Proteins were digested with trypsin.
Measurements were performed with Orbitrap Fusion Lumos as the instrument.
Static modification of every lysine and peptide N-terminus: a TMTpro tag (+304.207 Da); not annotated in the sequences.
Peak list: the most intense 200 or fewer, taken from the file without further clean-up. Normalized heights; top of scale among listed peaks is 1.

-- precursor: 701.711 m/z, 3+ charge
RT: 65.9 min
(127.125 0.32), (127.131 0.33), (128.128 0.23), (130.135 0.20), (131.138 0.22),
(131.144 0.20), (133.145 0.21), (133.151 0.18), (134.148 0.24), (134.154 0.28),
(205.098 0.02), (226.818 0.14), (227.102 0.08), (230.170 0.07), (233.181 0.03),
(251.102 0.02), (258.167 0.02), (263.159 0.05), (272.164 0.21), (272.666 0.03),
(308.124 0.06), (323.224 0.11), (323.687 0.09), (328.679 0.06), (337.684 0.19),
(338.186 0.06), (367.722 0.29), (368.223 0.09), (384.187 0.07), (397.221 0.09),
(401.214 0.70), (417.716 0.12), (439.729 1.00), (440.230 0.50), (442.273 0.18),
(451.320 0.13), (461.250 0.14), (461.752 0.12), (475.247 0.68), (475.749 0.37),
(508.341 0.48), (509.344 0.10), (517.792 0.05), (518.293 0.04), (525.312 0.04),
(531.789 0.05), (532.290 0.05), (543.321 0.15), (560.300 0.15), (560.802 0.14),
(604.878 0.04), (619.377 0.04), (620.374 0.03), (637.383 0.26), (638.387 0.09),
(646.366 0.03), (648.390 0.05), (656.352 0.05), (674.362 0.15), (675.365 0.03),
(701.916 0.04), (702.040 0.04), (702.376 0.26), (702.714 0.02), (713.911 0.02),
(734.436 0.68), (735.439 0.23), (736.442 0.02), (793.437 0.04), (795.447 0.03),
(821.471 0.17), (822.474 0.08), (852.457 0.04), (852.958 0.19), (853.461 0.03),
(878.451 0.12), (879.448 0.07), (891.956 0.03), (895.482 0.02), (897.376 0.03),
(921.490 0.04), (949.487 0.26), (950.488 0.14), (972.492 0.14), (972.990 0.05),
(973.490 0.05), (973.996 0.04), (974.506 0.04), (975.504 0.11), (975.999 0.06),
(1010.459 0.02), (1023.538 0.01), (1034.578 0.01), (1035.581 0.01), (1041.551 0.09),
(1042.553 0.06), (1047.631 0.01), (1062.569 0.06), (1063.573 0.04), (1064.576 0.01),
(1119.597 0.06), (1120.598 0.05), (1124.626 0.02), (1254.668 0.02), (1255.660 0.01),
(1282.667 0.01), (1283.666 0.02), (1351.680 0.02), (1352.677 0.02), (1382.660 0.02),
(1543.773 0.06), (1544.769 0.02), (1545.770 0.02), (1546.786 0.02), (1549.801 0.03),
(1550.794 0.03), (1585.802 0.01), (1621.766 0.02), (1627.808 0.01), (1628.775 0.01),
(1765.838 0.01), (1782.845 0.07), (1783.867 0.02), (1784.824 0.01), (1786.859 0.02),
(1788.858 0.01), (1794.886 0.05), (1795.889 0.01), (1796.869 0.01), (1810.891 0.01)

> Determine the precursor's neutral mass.
Applying (m/z − 1.00728) × 3 yields 2102.111 Da.

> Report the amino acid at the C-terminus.
K, lysine.

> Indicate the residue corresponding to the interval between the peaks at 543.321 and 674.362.
For a gap of 131.041, the match is methionine (M), with residue mass 131.040.

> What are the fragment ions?
451.320,y(1) +K
508.341,y(2) +G
637.383,y(3) +E
734.436,y(4) +P
367.722,y(4)++
821.471,y(5) +S
1041.551,y(7) +GY
442.273,b(1) +H
543.321,b(2) +T
272.164,b(2)++
674.362,b(3) +M
337.684,b(3)++
878.451,b(5) +FG
439.729,b(5)++
949.487,b(6) +A
475.247,b(6)++
1062.569,b(7) +I
531.789,b(7)++
1119.597,b(8) +G
560.300,b(8)++
1282.667,b(9) +Y
619.377,y(3)-H2O
1023.538,y(7)-H2O
1543.773,y(12)-NH3
525.312,b(2)-H2O
263.159,b(2)-H2O++
656.352,b(3)-H2O
328.679,b(3)-H2O++
1351.680,b(10)-H2O
646.366,a(3)
921.490,a(6)
1034.578,a(7)
1254.668,a(9)
205.098,int. FG
227.102,int. PE
251.102,int. YS
308.124,int. GYS
127.125,reporter
127.131,reporter
128.128,reporter
130.135,reporter
131.138,reporter
131.144,reporter
133.145,reporter
133.151,reporter
134.148,reporter
134.154,reporter
272.666,b(2)++ isotope
338.186,b(3)++ isotope
368.223,y(4)++ isotope
440.230,b(5)++ isotope
475.749,b(6)++ isotope
509.344,y(2) isotope
532.290,b(7)++ isotope
560.802,b(8)++ isotope
620.374,y(3)-H2O isotope
638.387,y(3) isotope
675.365,b(3) isotope
735.439,y(4) isotope
736.442,y(4) 2nd isotope
822.474,y(5) isotope
879.448,b(5) isotope
950.488,b(6) isotope
1035.581,a(7) isotope
1042.553,y(7) isotope
1063.573,b(7) isotope
1064.576,b(7) 2nd isotope
1120.598,b(8) isotope
1255.660,a(9) isotope
1283.666,b(9) isotope
1352.677,b(10)-H2O isotope
1544.769,y(12)-NH3 isotope
1545.770,y(12)-NH3 2nd isotope
1546.786,y(12)-NH3 3rd isotope

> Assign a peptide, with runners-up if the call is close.
1. HTMFGAIGYSPEGK - 99%

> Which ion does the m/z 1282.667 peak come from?
The annotation at m/z 1282.667 is b(9), which stands for the first 9 residues (HTMFGAIGY), charge 1+.

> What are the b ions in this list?
b1, b2, b3, b5, b6, b7, b8 and b9.

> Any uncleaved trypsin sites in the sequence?
No missed cleavages.